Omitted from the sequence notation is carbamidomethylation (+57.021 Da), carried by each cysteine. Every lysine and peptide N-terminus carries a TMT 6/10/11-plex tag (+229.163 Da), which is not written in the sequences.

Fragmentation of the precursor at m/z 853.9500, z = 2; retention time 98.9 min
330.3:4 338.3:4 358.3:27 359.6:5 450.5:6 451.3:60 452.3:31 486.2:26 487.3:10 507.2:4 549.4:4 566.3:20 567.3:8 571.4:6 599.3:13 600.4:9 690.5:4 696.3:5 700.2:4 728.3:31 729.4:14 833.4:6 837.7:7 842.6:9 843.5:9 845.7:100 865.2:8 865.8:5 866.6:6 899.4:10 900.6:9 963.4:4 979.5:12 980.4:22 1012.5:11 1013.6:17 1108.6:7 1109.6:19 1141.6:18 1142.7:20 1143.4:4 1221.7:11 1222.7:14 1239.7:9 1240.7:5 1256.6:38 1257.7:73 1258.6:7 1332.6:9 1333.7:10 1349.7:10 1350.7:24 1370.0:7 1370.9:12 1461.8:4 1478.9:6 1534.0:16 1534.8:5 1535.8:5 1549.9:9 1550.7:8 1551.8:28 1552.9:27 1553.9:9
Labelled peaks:
y2	338.3
y3	451.3
y4	566.3
y7	865.2
y8	979.5
y9	1108.6
y10	1221.7
y11	1349.7
b1	358.3
b2	486.2
b3	599.3
b4	728.3
b5	842.6
b6	899.4
b7	1012.5
b8	1141.6
b9	1256.6
y4-NH3	549.4
y11-NH3	1332.6
b9-NH3	1239.7
a1	330.3
a3	571.4
a4	700.2
p-NH3++	845.7
b2 M+1	487.3
y4 M+1	567.3
b4 M+1	729.4
b9-NH3 M+1	1240.7
Best match: QQLENGIEDIYR [almost certain, 99%]
Mods: only the fixed ones | Elemental formula: C71[13C]4H120N19[15N]O25 | Theoretical neutral mass: 1705.8838 Da | Precursor mass error: +1.0 ppm | Bond coverage: 10 of 11 | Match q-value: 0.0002 | Order not shown by the fragments: Y11-R12

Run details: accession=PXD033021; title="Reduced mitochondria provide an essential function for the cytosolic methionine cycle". Taxonomy: Paratrimastix pyriformis. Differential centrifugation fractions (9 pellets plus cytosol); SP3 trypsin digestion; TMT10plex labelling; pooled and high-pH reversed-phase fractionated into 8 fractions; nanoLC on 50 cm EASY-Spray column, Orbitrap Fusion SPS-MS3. Sample details: material: cells; tmt channels: differential centrifugation subcellular fractions (LOPIT). Peptides were generated by digestion with trypsin. Instrument: Orbitrap Fusion (fragmentation by CID). MS2 resolution: low (0.5 m/z tolerance).